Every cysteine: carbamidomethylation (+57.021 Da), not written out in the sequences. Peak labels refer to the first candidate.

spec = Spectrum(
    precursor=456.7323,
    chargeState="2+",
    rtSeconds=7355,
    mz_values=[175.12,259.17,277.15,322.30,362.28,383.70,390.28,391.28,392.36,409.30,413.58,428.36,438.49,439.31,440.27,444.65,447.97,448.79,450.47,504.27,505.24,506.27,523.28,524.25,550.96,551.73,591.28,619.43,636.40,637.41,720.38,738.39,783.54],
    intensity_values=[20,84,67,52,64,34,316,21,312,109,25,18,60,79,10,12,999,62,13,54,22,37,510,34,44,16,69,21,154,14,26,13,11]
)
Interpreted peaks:
precursor-H2O++ 447.97
y4 523.28
b3 390.28
y6++ 392.36
y5 636.40
y3 409.30
b2-H2O 259.17
b5 591.28
b2 277.15
a3 362.28
b4 504.27
y2 322.30
y4-NH3 506.27
y4 isotope 524.25
b6-H2O 720.38
y5-NH3 619.43
y1 175.12
y5 isotope 637.41
b6 738.39
Sequence: [+42.0106]-SFLNSFR
How sure: 99%
Monoisotopic mass: 911.4501 Da
Error: -0.1 ppm
Backbone bonds with an ion: 6 of 6

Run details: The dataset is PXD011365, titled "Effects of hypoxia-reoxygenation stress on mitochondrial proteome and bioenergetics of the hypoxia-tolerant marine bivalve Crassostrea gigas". The sample comes from Magallana gigas. Sample details: material: gill mitochondria; extract: phosphoprotein-enriched mitochondrial proteins. Proteolysis: trypsin. Fragmented using CID. MS2 resolution: low (0.5 m/z tolerance).